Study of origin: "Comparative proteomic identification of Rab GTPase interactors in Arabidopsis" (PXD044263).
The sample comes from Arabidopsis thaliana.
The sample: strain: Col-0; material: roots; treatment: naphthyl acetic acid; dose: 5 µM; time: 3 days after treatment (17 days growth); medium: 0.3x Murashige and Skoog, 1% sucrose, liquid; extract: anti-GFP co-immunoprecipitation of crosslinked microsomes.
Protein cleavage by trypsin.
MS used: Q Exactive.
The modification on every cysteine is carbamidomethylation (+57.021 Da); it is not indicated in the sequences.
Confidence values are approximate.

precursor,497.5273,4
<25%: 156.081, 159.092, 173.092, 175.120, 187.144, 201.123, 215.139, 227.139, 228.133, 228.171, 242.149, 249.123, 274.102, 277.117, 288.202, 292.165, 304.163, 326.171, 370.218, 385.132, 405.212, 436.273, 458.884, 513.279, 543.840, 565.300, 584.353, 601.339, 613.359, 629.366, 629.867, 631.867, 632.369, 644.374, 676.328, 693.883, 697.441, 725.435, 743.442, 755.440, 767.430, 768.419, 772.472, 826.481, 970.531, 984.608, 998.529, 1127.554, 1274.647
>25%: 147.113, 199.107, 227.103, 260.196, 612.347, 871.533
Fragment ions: y1 +K 147.113 | y2 +L 260.196 | y6 772.472 | y7 +V 871.533 | y7^2 436.273 | y8 +L 984.608 | y11^2 +GDT 629.366 | y12^2 +E 693.883 | y13^2 +F 767.430 | b2 +[Delta:H(2)C(2)]-AE 227.103 | b3 +V 326.171 | b5 +KF 601.339 | y6-NH3 755.440 | b5-H2O^2 292.165 | a2 199.107 | int(TL-CO) 187.144 | int(TL) 215.139 | int(VK) 228.171 | int(FE-CO) 249.123 | int(GDT) 274.102 | int(FE) 277.117 | int(VNR) 370.218 | int(KFE) 405.212 | int(NRIE) 513.279 | y11^2+i 629.867
Peptide call: [Delta:H(2)C(2)]-AEVKFEGDTLVNRIELK
Posterior probability: 0.90
Error: +0.8 ppm
Intensity explained: 66%
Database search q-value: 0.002
Source protein: Green fluorescent protein (GFP, P42212)
Protein positions: 110-126
Neutral mass: 1986.080 Da